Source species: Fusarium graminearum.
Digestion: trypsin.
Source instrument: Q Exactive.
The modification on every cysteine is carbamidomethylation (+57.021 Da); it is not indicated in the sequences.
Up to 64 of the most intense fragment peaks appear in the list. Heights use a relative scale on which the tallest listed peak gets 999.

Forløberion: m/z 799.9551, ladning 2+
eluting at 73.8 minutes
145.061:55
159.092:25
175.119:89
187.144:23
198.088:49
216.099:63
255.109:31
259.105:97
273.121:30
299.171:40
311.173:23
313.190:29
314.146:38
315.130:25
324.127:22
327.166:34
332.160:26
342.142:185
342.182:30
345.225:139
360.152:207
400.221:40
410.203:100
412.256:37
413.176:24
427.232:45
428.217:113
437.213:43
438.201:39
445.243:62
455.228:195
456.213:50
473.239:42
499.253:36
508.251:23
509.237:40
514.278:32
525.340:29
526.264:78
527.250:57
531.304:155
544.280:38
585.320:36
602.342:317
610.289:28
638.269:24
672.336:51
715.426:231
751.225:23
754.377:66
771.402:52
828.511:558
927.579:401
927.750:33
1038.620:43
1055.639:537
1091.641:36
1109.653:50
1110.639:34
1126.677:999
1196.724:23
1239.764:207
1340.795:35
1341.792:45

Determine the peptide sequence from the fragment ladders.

Since the precursor at m/z 799.9551 has charge 2+, its neutral mass is 1597.896 Da.

From a start of water plus a proton (19.018), the y ions read from the C-terminal end:
y1 175.119: +156.101 = R
y3 345.225: +170.106 = a gap that fits A + V, or G + L/I (order open)
y4 531.304: +186.079 = W
y5 602.342: +71.038 = A
y6 715.426: +113.084 = L/I
y7 828.511: +113.085 = L/I
y8 927.579: +99.068 = V
y9 1055.639: +128.060 = Q
y10 1126.677: +71.038 = A
y11 1239.764: +113.087 = L/I
Whole peptide (MH+) minus the last y ion: 359.14 = a gap, not read here

b series from the N-terminal end, starting value H+ (1.007):
b2 145.061: +144.054 = a gap that fits G + S (order open)
b3 259.105: +114.044 = N
b4 360.152: +101.047 = T
b5 473.239: +113.087 = L/I
b7 672.336: +199.097 = a gap that fits A + Q (order open)
b8 771.402: +99.066 = V

What the steps support is {144.054}NTLAQVLLAW{170.106}R; they leave the rest open. Each L may be isoleucine.

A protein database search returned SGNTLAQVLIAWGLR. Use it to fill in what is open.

SG accounts for the 144.054 gap (calc. 144.053).
GL accounts for the 170.106 gap (calc. 170.106).
Calculated mass 1597.894 Da; observed 1597.896 Da.

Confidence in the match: 0.99
Explained peaks: 145.061 b2; 159.092 W immonium; 175.119 y1; 198.088 internal NT-H2O; 216.099 internal NT; 255.109 internal GNT-H2O; 259.105 b3; 273.121 internal GNT; 299.171 internal AQV; 313.190 internal LAQ; 332.160 a4; 342.142 b4-H2O; 345.225 y3; 360.152 b4; 400.221 internal NTLA; 412.256 internal LAQV; 445.243 a5; 455.228 b5-H2O; 456.213 b5-NH3; 473.239 b5; 514.278 y4-NH3; 526.264 b6-H2O; 527.250 b6-NH3; 531.304 y4; 585.320 y5-NH3; 602.342 y5; 672.336 b7; 715.426 y6; 754.377 b8-NH3; 771.402 b8; 828.511 y7; 927.579 y8; 1038.620 y9-NH3; 1055.639 y9; 1109.653 y10-NH3; 1126.677 y10; 1239.764 y11